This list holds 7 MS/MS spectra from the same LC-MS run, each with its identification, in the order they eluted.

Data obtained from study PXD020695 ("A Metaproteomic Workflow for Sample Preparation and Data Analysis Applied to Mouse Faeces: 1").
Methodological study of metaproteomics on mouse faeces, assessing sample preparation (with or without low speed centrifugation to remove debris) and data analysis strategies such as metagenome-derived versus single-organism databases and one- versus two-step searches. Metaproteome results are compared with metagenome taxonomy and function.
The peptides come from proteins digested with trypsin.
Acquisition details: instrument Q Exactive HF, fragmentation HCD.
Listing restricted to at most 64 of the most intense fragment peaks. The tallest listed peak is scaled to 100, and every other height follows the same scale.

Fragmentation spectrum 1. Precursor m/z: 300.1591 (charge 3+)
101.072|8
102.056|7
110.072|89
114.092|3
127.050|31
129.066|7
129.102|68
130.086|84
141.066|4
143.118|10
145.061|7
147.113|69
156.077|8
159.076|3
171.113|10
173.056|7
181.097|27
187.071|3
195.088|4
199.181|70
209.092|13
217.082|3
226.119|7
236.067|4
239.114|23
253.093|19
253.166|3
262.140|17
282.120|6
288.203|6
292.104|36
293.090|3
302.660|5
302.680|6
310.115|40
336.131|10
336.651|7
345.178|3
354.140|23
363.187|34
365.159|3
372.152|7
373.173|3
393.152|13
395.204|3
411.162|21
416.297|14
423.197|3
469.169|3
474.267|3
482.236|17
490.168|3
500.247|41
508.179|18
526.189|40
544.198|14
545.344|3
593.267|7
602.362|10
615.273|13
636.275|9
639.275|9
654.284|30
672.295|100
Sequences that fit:
* IIGDHTDK [99%]
Chemical formula: C38H63N11O14
Calculated monoisotopic mass: 897.4556 Da
Error: -0.1 ppm
Backbone bonds with an ion: 6 of 7
Explained peaks:
101.072|8 = ?
102.056|7 = ?
110.072|89 = imm(H)
114.092|3 = ?
127.050|31 = ?
129.066|7 = ?
129.102|68 = y(1)-H2O
130.086|84 = y(1)-NH3
141.066|4 = ?
143.118|10 = internal IG-CO
145.061|7 = internal GD-CO
147.113|69 = y(1)
156.077|8 = ?
159.076|3 = ?
171.113|10 = internal IG
173.056|7 = internal GD
181.097|27 = ?
187.071|3 = ?
195.088|4 = ?
199.181|70 = a(2)
209.092|13 = ?
217.082|3 = internal TD
226.119|7 = ?
236.067|4 = ?
239.114|23 = internal HT
253.093|19 = internal DH
253.166|3 = ?
262.140|17 = y(2)
282.120|6 = ?
288.203|6 = ?
292.104|36 = ?
293.090|3 = ?
302.660|5 = ?
302.680|6 = ?
310.115|40 = internal GDH
336.131|10 = internal DHT-H2O
336.651|7 = y(6)(2+)
345.178|3 = y(3)-H2O
354.140|23 = internal DHT
363.187|34 = y(3)
365.159|3 = ?
372.152|7 = ?
373.173|3 = ?
393.152|13 = ?
395.204|3 = ?
411.162|21 = internal GDHT
416.297|14 = ?
423.197|3 = internal IGDH
469.169|3 = internal DHTD
474.267|3 = ?
482.236|17 = y(4)-H2O
490.168|3 = ?
500.247|41 = y(4)
508.179|18 = ?
526.189|40 = ?
544.198|14 = ?
545.344|3 = ?
593.267|7 = ?
602.362|10 = ?
615.273|13 = y(5)
636.275|9 = ?
639.275|9 = ?
654.284|30 = y(6)-H2O
672.295|100 = y(6)

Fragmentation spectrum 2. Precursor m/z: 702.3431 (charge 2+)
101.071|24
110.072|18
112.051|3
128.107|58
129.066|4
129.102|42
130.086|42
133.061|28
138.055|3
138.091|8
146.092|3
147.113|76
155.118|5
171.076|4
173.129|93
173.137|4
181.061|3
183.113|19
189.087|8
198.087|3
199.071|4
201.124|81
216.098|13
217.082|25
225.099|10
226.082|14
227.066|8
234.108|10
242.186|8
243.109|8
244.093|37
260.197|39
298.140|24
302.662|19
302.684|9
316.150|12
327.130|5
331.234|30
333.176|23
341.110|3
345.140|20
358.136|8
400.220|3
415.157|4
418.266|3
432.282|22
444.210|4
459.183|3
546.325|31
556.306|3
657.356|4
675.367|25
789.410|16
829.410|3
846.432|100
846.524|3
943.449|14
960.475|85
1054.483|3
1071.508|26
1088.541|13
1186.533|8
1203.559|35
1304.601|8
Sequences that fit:
* VTDQNGNENTALK [99%]
Chemical formula: C56H94N18O24
Calculated monoisotopic mass: 1402.6688 Da
Error: +2.0 ppm
Backbone bonds with an ion: 12 of 12
Explained peaks:
101.071|24 = imm(Q)
110.072|18 = ?
112.051|3 = ?
128.107|58 = ?
129.066|4 = ?
129.102|42 = y(1)-H2O
130.086|42 = y(1)-NH3
133.061|28 = ?
138.055|3 = ?
138.091|8 = ?
146.092|3 = ?
147.113|76 = y(1)
155.118|5 = ?
171.076|4 = ?
173.129|93 = a(2)
173.137|4 = ?
181.061|3 = ?
183.113|19 = b(2)-H2O
189.087|8 = internal TD-CO
198.087|3 = internal NT-H2O
199.071|4 = internal TD-H2O
201.124|81 = b(2)
216.098|13 = internal NT
217.082|25 = internal TD
225.099|10 = ?
226.082|14 = ?
227.066|8 = ?
234.108|10 = ?
242.186|8 = y(2)-H2O
243.109|8 = internal QN
244.093|37 = internal DQ
260.197|39 = y(2)
298.140|24 = b(3)-H2O
302.662|19 = ?
302.684|9 = ?
316.150|12 = b(3)
327.130|5 = internal TDQ-H2O
331.234|30 = y(3)
333.176|23 = ?
341.110|3 = ?
345.140|20 = internal TDQ
358.136|8 = internal DQN
400.220|3 = internal NTAL
415.157|4 = internal DQNG
418.266|3 = ?
432.282|22 = y(4)
444.210|4 = b(4)
459.183|3 = internal TDQN
546.325|31 = y(5)
556.306|3 = ?
657.356|4 = y(6)-H2O
675.367|25 = y(6)
789.410|16 = y(7)
829.410|3 = y(8)-NH3
846.432|100 = y(8)
846.524|3 = ?
943.449|14 = y(9)-NH3
960.475|85 = y(9)
1054.483|3 = ?
1071.508|26 = y(10)-NH3
1088.541|13 = y(10)
1186.533|8 = y(11)-NH3
1203.559|35 = y(11)
1304.601|8 = y(12)

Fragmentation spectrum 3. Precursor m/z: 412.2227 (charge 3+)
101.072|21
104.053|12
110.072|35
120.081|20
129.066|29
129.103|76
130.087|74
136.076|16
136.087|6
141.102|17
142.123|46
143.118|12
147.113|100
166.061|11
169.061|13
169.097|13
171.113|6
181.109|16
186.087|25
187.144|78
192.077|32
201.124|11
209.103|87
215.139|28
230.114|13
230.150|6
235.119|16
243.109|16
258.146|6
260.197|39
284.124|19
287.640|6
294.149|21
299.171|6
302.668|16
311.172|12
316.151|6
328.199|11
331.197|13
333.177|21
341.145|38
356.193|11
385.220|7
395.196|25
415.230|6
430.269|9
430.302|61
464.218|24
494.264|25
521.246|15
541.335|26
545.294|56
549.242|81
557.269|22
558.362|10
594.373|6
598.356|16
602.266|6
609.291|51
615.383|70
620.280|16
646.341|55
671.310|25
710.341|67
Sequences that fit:
* AHPADGAGQGLIK [99%]
Chemical formula: C53H87N17O17
Calculated monoisotopic mass: 1233.6466 Da
Error: -0.3 ppm
Backbone bonds with an ion: 8 of 12
Explained peaks:
101.072|21 = imm(Q)
104.053|12 = ?
110.072|35 = imm(H)
120.081|20 = ?
129.066|29 = internal GA
129.103|76 = y(1)-H2O
130.087|74 = y(1)-NH3
136.076|16 = ?
136.087|6 = ?
141.102|17 = internal PA-CO
142.123|46 = ?
143.118|12 = internal GL-CO
147.113|100 = y(1)
166.061|11 = ?
169.061|13 = ?
169.097|13 = internal PA
171.113|6 = internal GL
181.109|16 = a(2)
186.087|25 = internal GQ
187.144|78 = y(3)(2+)
192.077|32 = ?
201.124|11 = ?
209.103|87 = b(2)
215.139|28 = ?
230.114|13 = ?
230.150|6 = ?
235.119|16 = internal HP
243.109|16 = internal GQG
258.146|6 = ?
260.197|39 = y(2)
284.124|19 = internal PAD
287.640|6 = ?
294.149|21 = ?
299.171|6 = internal QGL
302.668|16 = ?
311.172|12 = ?
316.151|6 = ?
328.199|11 = ?
331.197|13 = ?
333.177|21 = ?
341.145|38 = internal PADG
356.193|11 = internal GQGL
385.220|7 = ?
395.196|25 = ?
415.230|6 = ?
430.269|9 = ?
430.302|61 = y(4)
464.218|24 = ?
494.264|25 = ?
521.246|15 = a(6)
541.335|26 = y(5)-NH3
545.294|56 = ?
549.242|81 = b(6)
557.269|22 = ?
558.362|10 = y(5)
594.373|6 = ?
598.356|16 = y(6)-NH3
602.266|6 = b(7)-H2O
609.291|51 = ?
615.383|70 = y(6)
620.280|16 = b(7)
646.341|55 = ?
671.310|25 = ?
710.341|67 = ?
Probably mixed in: RLDGDNVMGEK [z=3] - y(3) 333.177, b(3) 385.220, y(4) 464.218, b(5) 557.269, b(6) 671.310

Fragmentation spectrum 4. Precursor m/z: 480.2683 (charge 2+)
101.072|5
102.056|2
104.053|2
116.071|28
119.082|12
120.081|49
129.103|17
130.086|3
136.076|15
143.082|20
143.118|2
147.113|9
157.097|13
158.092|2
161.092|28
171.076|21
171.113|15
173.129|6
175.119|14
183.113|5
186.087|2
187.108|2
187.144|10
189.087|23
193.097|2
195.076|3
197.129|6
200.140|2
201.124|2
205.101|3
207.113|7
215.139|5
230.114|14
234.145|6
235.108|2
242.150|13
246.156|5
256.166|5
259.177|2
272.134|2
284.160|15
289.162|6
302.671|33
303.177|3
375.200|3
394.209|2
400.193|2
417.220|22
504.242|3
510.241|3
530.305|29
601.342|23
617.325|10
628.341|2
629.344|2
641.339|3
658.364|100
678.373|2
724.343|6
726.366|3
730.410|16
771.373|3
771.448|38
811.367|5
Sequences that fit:
* TSLQLQNR [99%]
Chemical formula: C39H70N14O14
Calculated monoisotopic mass: 958.5196 Da
Error: +2.6 ppm
Backbone bonds with an ion: 6 of 7
Explained peaks:
101.072|5 = imm(Q)
102.056|2 = ?
104.053|2 = ?
116.071|28 = ?
119.082|12 = ?
120.081|49 = ?
129.103|17 = ?
130.086|3 = ?
136.076|15 = ?
143.082|20 = ?
143.118|2 = ?
147.113|9 = ?
157.097|13 = ?
158.092|2 = y(1)-NH3
161.092|28 = a(2)
171.076|21 = b(2)-H2O
171.113|15 = ?
173.129|6 = internal SL-CO
175.119|14 = y(1)
183.113|5 = internal SL-H2O
186.087|2 = ?
187.108|2 = ?
187.144|10 = ?
189.087|23 = b(2)
193.097|2 = ?
195.076|3 = ?
197.129|6 = ?
200.140|2 = ?
201.124|2 = internal SL
205.101|3 = ?
207.113|7 = ?
215.139|5 = ?
230.114|14 = ?
234.145|6 = ?
235.108|2 = ?
242.150|13 = internal LQ
246.156|5 = ?
256.166|5 = ?
259.177|2 = ?
272.134|2 = y(2)-NH3
284.160|15 = b(3)-H2O
289.162|6 = y(2)
302.671|33 = ?
303.177|3 = ?
375.200|3 = ?
394.209|2 = ?
400.193|2 = y(3)-NH3
417.220|22 = y(3)
504.242|3 = ?
510.241|3 = ?
530.305|29 = y(4)
601.342|23 = ?
617.325|10 = ?
628.341|2 = ?
629.344|2 = ?
641.339|3 = y(5)-NH3
658.364|100 = y(5)
678.373|2 = ?
724.343|6 = ?
726.366|3 = ?
730.410|16 = ?
771.373|3 = ?
771.448|38 = y(6)
811.367|5 = ?

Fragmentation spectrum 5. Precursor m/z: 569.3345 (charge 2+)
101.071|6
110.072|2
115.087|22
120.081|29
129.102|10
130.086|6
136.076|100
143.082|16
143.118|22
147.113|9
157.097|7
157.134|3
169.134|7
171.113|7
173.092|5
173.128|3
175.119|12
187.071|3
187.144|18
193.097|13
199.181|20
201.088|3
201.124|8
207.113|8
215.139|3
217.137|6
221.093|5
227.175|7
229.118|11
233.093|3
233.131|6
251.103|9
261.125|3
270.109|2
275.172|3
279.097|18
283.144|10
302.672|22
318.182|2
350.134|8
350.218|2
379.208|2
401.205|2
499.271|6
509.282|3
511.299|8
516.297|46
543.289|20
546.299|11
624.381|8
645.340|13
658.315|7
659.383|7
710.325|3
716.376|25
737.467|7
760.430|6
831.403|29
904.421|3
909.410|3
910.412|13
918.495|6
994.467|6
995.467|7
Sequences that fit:
* LDTAIIHVQK [90%]
Chemical formula: C51H88N14O15
Calculated monoisotopic mass: 1136.6554 Da
Error: -0.8 ppm
Backbone bonds with an ion: 6 of 9
Explained peaks:
101.071|6 = imm(Q)
110.072|2 = imm(H)
115.087|22 = ?
120.081|29 = ?
129.102|10 = y(1)-H2O
130.086|6 = y(1)-NH3
136.076|100 = ?
143.082|16 = ?
143.118|22 = ?
147.113|9 = y(1)
157.097|7 = ?
157.134|3 = ?
169.134|7 = ?
171.113|7 = ?
173.092|5 = ?
173.128|3 = ?
175.119|12 = ?
187.071|3 = ?
187.144|18 = ?
193.097|13 = ?
199.181|20 = ?
201.088|3 = ?
201.124|8 = a(2)
207.113|8 = ?
215.139|3 = ?
217.137|6 = ?
221.093|5 = ?
227.175|7 = ?
229.118|11 = b(2)
233.093|3 = ?
233.131|6 = ?
251.103|9 = ?
261.125|3 = ?
270.109|2 = ?
275.172|3 = y(2)
279.097|18 = ?
283.144|10 = ?
302.672|22 = ?
318.182|2 = ?
350.134|8 = ?
350.218|2 = ?
379.208|2 = ?
401.205|2 = b(4)
499.271|6 = ?
509.282|3 = ?
511.299|8 = y(4)
516.297|46 = ?
543.289|20 = ?
546.299|11 = ?
624.381|8 = y(5)
645.340|13 = ?
658.315|7 = ?
659.383|7 = ?
710.325|3 = ?
716.376|25 = ?
737.467|7 = y(6)
760.430|6 = ?
831.403|29 = ?
904.421|3 = ?
909.410|3 = ?
910.412|13 = ?
918.495|6 = ?
994.467|6 = ?
995.467|7 = ?

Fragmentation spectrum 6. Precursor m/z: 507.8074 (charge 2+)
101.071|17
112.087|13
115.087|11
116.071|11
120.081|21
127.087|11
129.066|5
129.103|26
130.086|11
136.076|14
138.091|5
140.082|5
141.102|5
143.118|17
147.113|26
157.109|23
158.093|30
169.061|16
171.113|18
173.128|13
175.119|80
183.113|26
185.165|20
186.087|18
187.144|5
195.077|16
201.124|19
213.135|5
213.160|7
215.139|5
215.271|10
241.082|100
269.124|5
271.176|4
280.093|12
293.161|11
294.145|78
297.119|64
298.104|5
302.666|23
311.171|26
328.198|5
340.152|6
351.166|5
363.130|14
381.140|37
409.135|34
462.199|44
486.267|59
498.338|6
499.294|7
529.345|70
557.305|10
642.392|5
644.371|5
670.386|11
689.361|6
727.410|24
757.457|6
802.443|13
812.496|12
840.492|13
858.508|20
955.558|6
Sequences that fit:
* RTLDALGLR [99%]
Chemical formula: C43H79N15O13
Calculated monoisotopic mass: 1013.5982 Da
Error: +2.0 ppm
Backbone bonds with an ion: 8 of 8
Explained peaks:
101.071|17 = ?
112.087|13 = imm(R-NH3)
115.087|11 = ?
116.071|11 = ?
120.081|21 = ?
127.087|11 = ?
129.066|5 = ?
129.103|26 = ?
130.086|11 = ?
136.076|14 = ?
138.091|5 = ?
140.082|5 = ?
141.102|5 = ?
143.118|17 = ?
147.113|26 = ?
157.109|23 = y(1)-H2O
158.093|30 = y(1)-NH3
169.061|16 = ?
171.113|18 = ?
173.128|13 = ?
175.119|80 = y(1)
183.113|26 = ?
185.165|20 = ?
186.087|18 = ?
187.144|5 = ?
195.077|16 = ?
201.124|19 = ?
213.135|5 = ?
213.160|7 = ?
215.139|5 = ?
215.271|10 = ?
241.082|100 = ?
269.124|5 = ?
271.176|4 = y(2)-NH3
280.093|12 = ?
293.161|11 = ?
294.145|78 = ?
297.119|64 = ?
298.104|5 = ?
302.666|23 = ?
311.171|26 = ?
328.198|5 = y(3)-NH3
340.152|6 = ?
351.166|5 = ?
363.130|14 = ?
381.140|37 = ?
409.135|34 = ?
462.199|44 = ?
486.267|59 = b(4)
498.338|6 = ?
499.294|7 = precursor-NH3(2+)
529.345|70 = y(5)
557.305|10 = b(5)
642.392|5 = a(6)
644.371|5 = y(6)
670.386|11 = b(6)
689.361|6 = ?
727.410|24 = b(7)
757.457|6 = y(7)
802.443|13 = ?
812.496|12 = a(8)
840.492|13 = b(8)
858.508|20 = y(8)
955.558|6 = ?

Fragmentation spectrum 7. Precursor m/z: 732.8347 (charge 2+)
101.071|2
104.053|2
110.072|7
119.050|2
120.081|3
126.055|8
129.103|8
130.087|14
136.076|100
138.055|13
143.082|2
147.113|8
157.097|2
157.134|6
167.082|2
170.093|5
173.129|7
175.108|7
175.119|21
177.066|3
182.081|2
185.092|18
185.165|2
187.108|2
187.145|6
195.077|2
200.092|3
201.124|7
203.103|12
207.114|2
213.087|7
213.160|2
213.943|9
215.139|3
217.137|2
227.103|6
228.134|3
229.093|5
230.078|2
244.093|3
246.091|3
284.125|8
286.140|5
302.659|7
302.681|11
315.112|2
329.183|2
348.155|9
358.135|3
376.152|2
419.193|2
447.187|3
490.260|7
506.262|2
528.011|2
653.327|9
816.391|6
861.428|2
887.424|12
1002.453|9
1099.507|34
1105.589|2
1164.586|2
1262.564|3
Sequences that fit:
* TTYPDAYYTVDR [99%]
Chemical formula: C66H93N15O23
Calculated monoisotopic mass: 1463.6569 Da
Error: -1.4 ppm
Backbone bonds with an ion: 8 of 11
Explained peaks:
101.071|2 = ?
104.053|2 = ?
110.072|7 = ?
119.050|2 = ?
120.081|3 = ?
126.055|8 = ?
129.103|8 = ?
130.087|14 = ?
136.076|100 = imm(Y)
138.055|13 = ?
143.082|2 = ?
147.113|8 = ?
157.097|2 = ?
157.134|6 = ?
167.082|2 = ?
170.093|5 = ?
173.129|7 = internal TV-CO
175.108|7 = a(2)
175.119|21 = y(1)
177.066|3 = ?
182.081|2 = ?
185.092|18 = b(2)-H2O
185.165|2 = ?
187.108|2 = ?
187.145|6 = ?
195.077|2 = ?
200.092|3 = ?
201.124|7 = internal TV
203.103|12 = b(2)
207.114|2 = ?
213.087|7 = internal PD
213.160|2 = ?
213.943|9 = ?
215.139|3 = ?
217.137|2 = ?
227.103|6 = ?
228.134|3 = ?
229.093|5 = ?
230.078|2 = ?
244.093|3 = ?
246.091|3 = ?
284.125|8 = internal PDA
286.140|5 = ?
302.659|7 = ?
302.681|11 = ?
315.112|2 = ?
329.183|2 = ?
348.155|9 = b(3)-H2O
358.135|3 = ?
376.152|2 = internal YPD
419.193|2 = ?
447.187|3 = internal YPDA
490.260|7 = y(4)
506.262|2 = ?
528.011|2 = ?
653.327|9 = y(5)
816.391|6 = y(6)
861.428|2 = ?
887.424|12 = y(7)
1002.453|9 = y(8)
1099.507|34 = y(9)
1105.589|2 = ?
1164.586|2 = ?
1262.564|3 = y(10)